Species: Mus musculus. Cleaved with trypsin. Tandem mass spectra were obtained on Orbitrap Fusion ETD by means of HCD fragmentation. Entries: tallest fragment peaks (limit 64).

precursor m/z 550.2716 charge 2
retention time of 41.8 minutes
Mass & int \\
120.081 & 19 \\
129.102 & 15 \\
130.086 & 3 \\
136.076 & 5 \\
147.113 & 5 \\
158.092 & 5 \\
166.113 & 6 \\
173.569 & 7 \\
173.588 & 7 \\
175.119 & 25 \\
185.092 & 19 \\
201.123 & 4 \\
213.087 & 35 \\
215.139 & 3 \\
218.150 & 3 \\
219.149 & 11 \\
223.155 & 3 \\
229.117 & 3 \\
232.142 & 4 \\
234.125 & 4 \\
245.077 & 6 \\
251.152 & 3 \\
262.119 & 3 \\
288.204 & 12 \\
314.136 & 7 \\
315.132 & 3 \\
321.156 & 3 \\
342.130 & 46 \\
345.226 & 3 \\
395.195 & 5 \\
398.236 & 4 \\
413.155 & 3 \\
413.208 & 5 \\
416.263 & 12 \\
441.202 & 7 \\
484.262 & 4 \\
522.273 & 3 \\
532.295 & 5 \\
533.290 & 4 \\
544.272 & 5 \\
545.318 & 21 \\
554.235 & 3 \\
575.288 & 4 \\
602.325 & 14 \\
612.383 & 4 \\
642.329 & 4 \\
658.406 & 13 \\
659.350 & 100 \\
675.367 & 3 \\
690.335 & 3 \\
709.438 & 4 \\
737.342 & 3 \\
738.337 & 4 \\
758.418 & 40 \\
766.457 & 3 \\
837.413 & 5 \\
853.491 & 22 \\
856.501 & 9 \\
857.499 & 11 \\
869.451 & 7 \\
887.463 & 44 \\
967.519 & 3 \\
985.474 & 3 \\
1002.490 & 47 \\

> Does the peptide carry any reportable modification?
No modification to report.

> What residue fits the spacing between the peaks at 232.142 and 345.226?
A gap of 113.084 fits leucine or isoleucine (L/I), residue mass 113.084.

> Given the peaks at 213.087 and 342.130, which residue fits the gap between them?
The spacing comes out at 129.043. That corresponds to glutamate (E), residue mass 129.043.

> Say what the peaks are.
175.119 -> y1+ +R; 232.142 -> y2+ +G; 345.226 -> y3+ +L; 416.263 -> y4+ +A; 602.325 -> y6+ +GE; 659.350 -> y7+ +G; 758.418 -> y8+ +V; 887.463 -> y9+ +E; 1002.490 -> y10+ +D; 213.087 -> b2+ +PD; 342.130 -> b3+ +E; 441.202 -> b4+ +V; 158.092 -> y1-NH3+; 642.329 -> y7-NH3+; 869.451 -> y9-H2O+; 185.092 -> a2+; 314.136 -> a3+; 201.123 -> internal EV-CO; 229.117 -> internal EV; 245.077 -> internal DE; 315.132 -> internal GGEA

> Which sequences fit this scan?
  PDEVGGEALGR, 0.99

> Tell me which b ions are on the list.
b2, b3 and b4.

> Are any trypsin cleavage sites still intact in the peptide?
None present.

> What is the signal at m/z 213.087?
You are looking at b2+ at m/z 213.087, which corresponds to the first 2 residues (PD), charge 1+.

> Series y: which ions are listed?
y1, y2, y3, y4, y6, y7, y8, y9 and y10.